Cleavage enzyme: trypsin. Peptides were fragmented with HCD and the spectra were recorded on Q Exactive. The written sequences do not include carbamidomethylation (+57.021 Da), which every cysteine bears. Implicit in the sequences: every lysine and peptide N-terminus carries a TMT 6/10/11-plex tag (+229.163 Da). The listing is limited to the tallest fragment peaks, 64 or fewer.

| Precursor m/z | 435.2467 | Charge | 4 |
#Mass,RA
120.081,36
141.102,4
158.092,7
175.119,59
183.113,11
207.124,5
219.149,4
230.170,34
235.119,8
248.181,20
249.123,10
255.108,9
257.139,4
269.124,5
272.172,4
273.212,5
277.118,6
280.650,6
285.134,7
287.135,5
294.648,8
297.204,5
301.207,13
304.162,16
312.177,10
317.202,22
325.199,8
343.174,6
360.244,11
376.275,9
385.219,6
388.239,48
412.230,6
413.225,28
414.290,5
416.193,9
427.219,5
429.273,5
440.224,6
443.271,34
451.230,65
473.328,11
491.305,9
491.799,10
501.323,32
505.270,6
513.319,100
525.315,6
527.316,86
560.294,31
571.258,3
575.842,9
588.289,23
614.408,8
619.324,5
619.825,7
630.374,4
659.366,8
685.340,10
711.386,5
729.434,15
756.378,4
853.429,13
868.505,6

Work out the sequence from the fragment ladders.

Precursor at m/z 435.2467 and 4+, hence neutral mass 1736.958 Da.

The y-ion series, read from the C-terminus, with a start of 19.018 (water plus a proton):
y1 175.119: +156.101 = R
y2 304.162: +129.043 = E
y3 451.230: +147.068 = F
y4 588.289: +137.059 = H
y5 685.340: +97.051 = P
y6 756.378: +71.038 = A
y7 853.429: +97.051 = P
Delta (MH+ - last y): 884.54 = an unresolved gap

b series (read from the N-terminus; start 1.007, a proton):
b1 317.202: +316.195 = S with the terminal +229.16
b2 388.239: +71.037 = A
b3 501.323: +113.084 = L/I
b4 614.408: +113.085 = L/I
b5 729.434: +115.026 = D

Given the precursor mass, the b ion at 729.434 and the y ion at 853.429 break bonds that are 156.11 apart: R

Peptide: SALIDRPAPHFER | calculated mass: 1736.952 Da. Caveat: nothing in these steps tells L from I.

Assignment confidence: firm, 99%
What each peak is: 120.081 immonium F, 158.092 y1-NH3+, 175.119 y1+, 207.124 int. PH-CO, 230.170 whole tag, 235.119 int. PH, 249.123 int. FE-CO, 257.139 int. HF-CO, 277.118 int. FE, 285.134 int. HF, 287.135 y2-NH3+, 294.648 y4++, 304.162 y2+, 317.202 b1+, 325.199 int. RPA, 343.174 y5++, 360.244 a2+, 385.219 int. IDR, 388.239 b2+, 427.219 y7++, 440.224 int. DRPA, 443.271 b6++, 451.230 y3+, 473.328 a3+, 491.799 b7++, 501.323 b3+, 505.270 y8++, 527.316 b8++, 571.258 y4-NH3+, 575.842 b9++, 588.289 y4+, 614.408 b4+, 619.324 y10++, 619.825 y10++ isotope, 685.340 y5+, 711.386 y12++, 729.434 b5+, 756.378 y6+, 853.429 y7+, 868.505 b6-NH3+